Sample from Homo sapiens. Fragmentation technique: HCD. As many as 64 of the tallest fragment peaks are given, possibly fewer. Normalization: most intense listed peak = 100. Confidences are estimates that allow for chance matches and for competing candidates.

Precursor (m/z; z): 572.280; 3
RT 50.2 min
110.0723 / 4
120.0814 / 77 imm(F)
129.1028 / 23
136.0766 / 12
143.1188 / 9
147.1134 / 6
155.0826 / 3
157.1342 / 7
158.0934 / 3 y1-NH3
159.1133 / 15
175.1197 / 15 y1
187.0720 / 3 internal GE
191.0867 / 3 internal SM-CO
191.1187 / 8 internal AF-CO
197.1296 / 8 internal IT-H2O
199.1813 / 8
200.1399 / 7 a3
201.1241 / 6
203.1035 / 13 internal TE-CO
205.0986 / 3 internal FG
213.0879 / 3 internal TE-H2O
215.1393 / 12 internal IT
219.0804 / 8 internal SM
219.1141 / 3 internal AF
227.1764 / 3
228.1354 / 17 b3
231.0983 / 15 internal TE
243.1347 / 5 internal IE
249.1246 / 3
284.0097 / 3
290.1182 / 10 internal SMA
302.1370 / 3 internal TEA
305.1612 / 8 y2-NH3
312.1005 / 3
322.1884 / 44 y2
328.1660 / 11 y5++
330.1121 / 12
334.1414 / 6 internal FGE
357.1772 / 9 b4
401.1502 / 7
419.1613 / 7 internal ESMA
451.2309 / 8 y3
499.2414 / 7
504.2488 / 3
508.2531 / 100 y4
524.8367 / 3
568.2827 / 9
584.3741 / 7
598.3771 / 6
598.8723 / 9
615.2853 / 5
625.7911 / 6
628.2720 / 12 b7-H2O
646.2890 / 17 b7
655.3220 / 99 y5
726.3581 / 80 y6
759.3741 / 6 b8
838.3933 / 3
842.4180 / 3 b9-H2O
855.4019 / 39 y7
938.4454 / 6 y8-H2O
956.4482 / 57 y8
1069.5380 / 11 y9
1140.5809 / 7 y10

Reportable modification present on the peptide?
Modifications to report: none.

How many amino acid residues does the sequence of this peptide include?
16 residues.

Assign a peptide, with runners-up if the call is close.
GGIESMAITEAFGEFR
Chance of being right: 0.90

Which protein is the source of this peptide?
Meiotic recombination protein DMC1/LIM15 homolog (DMC1, Q14565), residues 114 to 129.

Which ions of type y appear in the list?
y1, y2, y3, y4, y5, y6, y7, y8, y9 and y10.